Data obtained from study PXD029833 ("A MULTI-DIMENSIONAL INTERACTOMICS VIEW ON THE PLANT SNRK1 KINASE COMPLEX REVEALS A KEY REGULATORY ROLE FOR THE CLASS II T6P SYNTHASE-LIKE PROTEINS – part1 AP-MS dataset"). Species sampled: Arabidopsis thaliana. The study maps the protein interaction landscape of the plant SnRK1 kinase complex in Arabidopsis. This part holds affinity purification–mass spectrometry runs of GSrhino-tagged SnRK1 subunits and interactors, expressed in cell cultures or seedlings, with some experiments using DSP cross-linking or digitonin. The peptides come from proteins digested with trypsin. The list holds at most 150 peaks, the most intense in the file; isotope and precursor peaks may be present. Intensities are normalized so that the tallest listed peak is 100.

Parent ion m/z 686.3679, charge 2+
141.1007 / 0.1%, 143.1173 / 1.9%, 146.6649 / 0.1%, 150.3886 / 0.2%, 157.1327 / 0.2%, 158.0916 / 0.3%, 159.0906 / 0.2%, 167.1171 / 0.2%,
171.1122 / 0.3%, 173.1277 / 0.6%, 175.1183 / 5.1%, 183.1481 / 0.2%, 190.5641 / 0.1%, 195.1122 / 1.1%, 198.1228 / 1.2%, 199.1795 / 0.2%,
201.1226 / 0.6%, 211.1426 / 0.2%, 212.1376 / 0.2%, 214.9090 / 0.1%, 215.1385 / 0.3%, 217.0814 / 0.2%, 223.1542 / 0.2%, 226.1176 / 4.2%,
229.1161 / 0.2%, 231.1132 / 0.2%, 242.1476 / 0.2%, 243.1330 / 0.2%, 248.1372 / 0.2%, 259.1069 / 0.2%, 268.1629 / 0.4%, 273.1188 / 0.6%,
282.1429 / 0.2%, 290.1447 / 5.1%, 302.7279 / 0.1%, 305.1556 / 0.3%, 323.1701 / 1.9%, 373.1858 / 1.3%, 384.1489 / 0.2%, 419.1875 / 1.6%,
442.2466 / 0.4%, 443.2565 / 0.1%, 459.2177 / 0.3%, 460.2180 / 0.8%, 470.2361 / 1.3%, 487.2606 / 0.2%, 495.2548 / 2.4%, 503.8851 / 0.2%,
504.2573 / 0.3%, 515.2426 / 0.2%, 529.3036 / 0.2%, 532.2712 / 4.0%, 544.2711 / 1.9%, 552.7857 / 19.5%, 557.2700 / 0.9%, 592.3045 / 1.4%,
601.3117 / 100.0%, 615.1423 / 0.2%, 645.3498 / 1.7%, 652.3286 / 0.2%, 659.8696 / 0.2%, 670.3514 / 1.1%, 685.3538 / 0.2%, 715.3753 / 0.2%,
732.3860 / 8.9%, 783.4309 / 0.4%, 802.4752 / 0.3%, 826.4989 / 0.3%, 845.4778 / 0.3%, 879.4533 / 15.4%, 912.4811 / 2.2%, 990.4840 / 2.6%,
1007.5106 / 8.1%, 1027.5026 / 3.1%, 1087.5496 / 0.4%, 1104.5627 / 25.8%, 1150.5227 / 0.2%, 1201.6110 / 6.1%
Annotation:
175.12	y1
290.14	y2
419.19	y3
532.27	y4
645.35	y5
732.39	y6
879.45	y7
1007.51	y8
504.26	y8²⁺
1104.56	y9
552.79	y9²⁺
1201.61	y10
601.31	y10²⁺
171.11	b2
268.16	b3
158.09	y1-NH3
273.12	y2-NH3
515.24	y4-NH3
990.48	y8-NH3
495.25	y8-H2O²⁺
544.27	y9-NH3²⁺
592.30	y10-H2O²⁺
143.12	a2
167.12	int. PP-CO
173.13	int. SI-CO
183.15	int. LP-CO
195.11	int. PP
198.12	int. PQ-CO
201.12	int. SI
211.14	int. LP
215.14	int. LE-CO
226.12	int. PQ
243.13	int. LE
323.17	int. PPQ
373.19	int. PQF
460.22	int. PQFS
470.24	int. PPQF
557.27	int. PPQFS
670.35	int. PPQFSI
Putative IDs:
1) GLPPQFSILEDR [near certain, 99%]
Formula: C62H98N16O19 | Calculated mass: 1370.7194 Da | Bonds covered: 10 of 11 | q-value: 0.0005 | Precursor neutral mass: 1370.721 Da